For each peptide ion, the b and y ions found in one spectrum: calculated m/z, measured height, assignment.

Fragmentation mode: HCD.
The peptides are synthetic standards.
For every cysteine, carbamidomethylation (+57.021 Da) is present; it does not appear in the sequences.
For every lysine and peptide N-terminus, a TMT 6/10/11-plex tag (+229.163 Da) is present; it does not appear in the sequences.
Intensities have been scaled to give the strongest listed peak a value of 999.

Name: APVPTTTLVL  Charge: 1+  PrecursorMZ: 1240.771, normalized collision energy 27
301.207 ... 260 (b1)
398.260 ... 40 (b2)
497.328 ... 999 (b3)
594.381 ... 20 (b4)
695.429 ... 160 (b5)
744.450 ... 260 (y7)
796.477 ... 200 (b6)
843.519 ... 10 (y8)
897.524 ... 280 (b7)
940.571 ... 360 (y9)
1010.608 ... 549 (b8)
1109.677 ... 809 (b9)

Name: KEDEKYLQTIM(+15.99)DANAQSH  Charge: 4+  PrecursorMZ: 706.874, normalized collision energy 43
156.077 ... 999 (y1)
186.087 ... 70 (y3++)
243.109 ... 380 (y2)
294.218 ... 30 (b1++)
314.146 ... 20 (y6++)
358.739 ... 40 (b2++)
371.167 ... 30 (y3)
416.252 ... 260 (b3++)
439.938 ... 80 (b5+++)
442.204 ... 30 (y4)
480.774 ... 50 (b4++)
494.292 ... 190 (b6+++)
531.987 ... 190 (b7+++)
556.247 ... 10 (y5)
574.673 ... 330 (b8+++)
587.428 ... 60 (b1)
608.355 ... 190 (b9+++)
627.284 ... 30 (y6)
646.050 ... 50 (b10+++)
659.403 ... 90 (b5++)
716.471 ... 30 (b2)
733.404 ... 30 (b12+++)
740.934 ... 100 (b6++)
742.311 ... 20 (y7)
797.476 ... 100 (b7++)
831.498 ... 90 (b3)
861.506 ... 150 (b8++)
912.030 ... 50 (b9++)
960.540 ... 30 (b4)
968.572 ... 10 (b10++)

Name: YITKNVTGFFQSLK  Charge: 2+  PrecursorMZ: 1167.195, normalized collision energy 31
376.276 ... 999 (y1)
393.234 ... 280 (b1)
489.360 ... 230 (y2)
506.318 ... 320 (b2)
576.392 ... 400 (y3)
704.450 ... 320 (y4)
851.519 ... 340 (y5)
879.503 ... 300 (b11++)
914.540 ... 220 (y12++)
923.019 ... 220 (b12++)
964.623 ... 370 (b4)
971.082 ... 470 (y13++)
979.561 ... 180 (b13++)
1055.609 ... 470 (y7)
1078.666 ... 320 (b5)
1156.656 ... 569 (y8)
1177.734 ... 330 (b6)
1255.725 ... 230 (y9)
1278.782 ... 240 (b7)
1369.768 ... 270 (y10)
1482.872 ... 170 (b9)

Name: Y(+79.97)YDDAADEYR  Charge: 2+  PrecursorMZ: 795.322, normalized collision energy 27
175.119 ... 310 (y1)
338.182 ... 929 (y2)
467.225 ... 999 (y3)
473.200 ... 130 (b1)
582.252 ... 120 (y4)
636.263 ... 60 (b2)
653.289 ... 100 (y5)
724.326 ... 929 (y6)
751.290 ... 609 (b3)
839.353 ... 569 (y7)
866.317 ... 949 (b4)
937.354 ... 120 (b5)
954.380 ... 30 (y8)
1008.391 ... 120 (b6)
1117.443 ... 70 (y9)
1123.418 ... 549 (b7)
1252.461 ... 390 (b8)
1415.524 ... 120 (b9)

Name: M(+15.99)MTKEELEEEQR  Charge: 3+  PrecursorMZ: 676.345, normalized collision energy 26
175.119 ... 140 (y1)
303.178 ... 999 (y2)
377.206 ... 40 (b1)
432.220 ... 170 (y3)
548.301 ... 130 (b5++)
561.263 ... 110 (y4)
612.822 ... 140 (b6++)
669.364 ... 80 (b7++)
709.870 ... 90 (y9++)
733.885 ... 250 (b8++)
760.394 ... 80 (y10++)
798.407 ... 230 (b9++)
803.389 ... 80 (y6)
825.914 ... 100 (y11++)
862.928 ... 779 (b10++)
926.957 ... 170 (b11++)
932.432 ... 80 (y7)

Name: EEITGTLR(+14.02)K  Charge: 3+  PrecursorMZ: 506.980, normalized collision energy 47
273.700 ... 10 (y2++)
330.242 ... 20 (y3++)
359.213 ... 430 (b1)
376.276 ... 919 (y1)
409.276 ... 30 (y5++)
459.800 ... 40 (y6++)
488.255 ... 999 (b2)
516.342 ... 80 (y7++)
572.332 ... 30 (b8++)
580.864 ... 50 (y8++)
601.339 ... 290 (b3)
702.387 ... 110 (b4)
759.409 ... 180 (b5)
817.546 ... 20 (y5)
860.456 ... 90 (b6)
918.593 ... 50 (y6)
973.540 ... 20 (b7)
1031.677 ... 10 (y7)

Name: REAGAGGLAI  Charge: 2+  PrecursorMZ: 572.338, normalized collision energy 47
132.102 ... 629 (y1)
203.139 ... 320 (y2)
357.708 ... 100 (b5++)
386.219 ... 490 (b6++)
386.271 ... 150 (b1)
414.730 ... 999 (b7++)
471.272 ... 140 (b8++)
506.790 ... 30 (b9++)
515.314 ... 60 (b2)
586.351 ... 30 (b3)
643.372 ... 80 (b4)
714.410 ... 50 (b5)
771.431 ... 180 (b6)
828.453 ... 679 (b7)
941.537 ... 60 (b8)

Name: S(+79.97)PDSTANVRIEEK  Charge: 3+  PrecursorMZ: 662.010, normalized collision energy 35
376.276 ... 579 (y1)
397.169 ... 759 (b1)
452.277 ... 50 (y5++)
501.811 ... 110 (y6++)
505.318 ... 410 (y2)
558.832 ... 50 (y7++)
594.351 ... 100 (y8++)
609.248 ... 230 (b3)
634.361 ... 400 (y3)
644.875 ... 90 (y9++)
688.391 ... 949 (y10++)
745.904 ... 80 (y11++)
747.445 ... 320 (y4)
794.431 ... 999 (y12++)
982.408 ... 70 (b7)

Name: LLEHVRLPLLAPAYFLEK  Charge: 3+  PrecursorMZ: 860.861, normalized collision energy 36
343.254 ... 439 (b1)
361.724 ... 97 (b4++)
376.276 ... 828 (y1)
411.258 ... 24 (b5++)
456.338 ... 171 (b2)
489.308 ... 341 (b6++)
505.318 ... 536 (y2)
545.850 ... 122 (b7++)
548.816 ... 171 (y7++)
585.381 ... 268 (b3)
594.377 ... 97 (b8++)
618.402 ... 536 (y3)
650.919 ... 463 (b9++)
707.461 ... 707 (b10++)
722.440 ... 171 (b4)
742.979 ... 877 (b11++)
765.471 ... 560 (y4)
791.506 ... 146 (b12++)
821.508 ... 122 (b5)
827.024 ... 414 (b13++)
880.537 ... 73 (y13++)
908.556 ... 414 (b14++)
928.534 ... 390 (y5)
930.071 ... 73 (y14++)
977.609 ... 49 (b6)
982.090 ... 268 (b15++)
998.601 ... 317 (y15++)
999.571 ... 292 (y6)
1038.632 ... 146 (b16++)
1063.122 ... 146 (y16++)
1090.693 ... 49 (b7)
1096.624 ... 999 (y7)
1103.153 ... 219 (b17++)
1119.664 ... 390 (y17++)
1167.661 ... 317 (y8)
1280.745 ... 73 (y9)
1300.830 ... 73 (b9)
1413.914 ... 122 (b10)
1484.951 ... 292 (b11)
1490.882 ... 146 (y11)
1603.966 ... 49 (y12)
1653.041 ... 24 (b13)
1816.105 ... 24 (b14)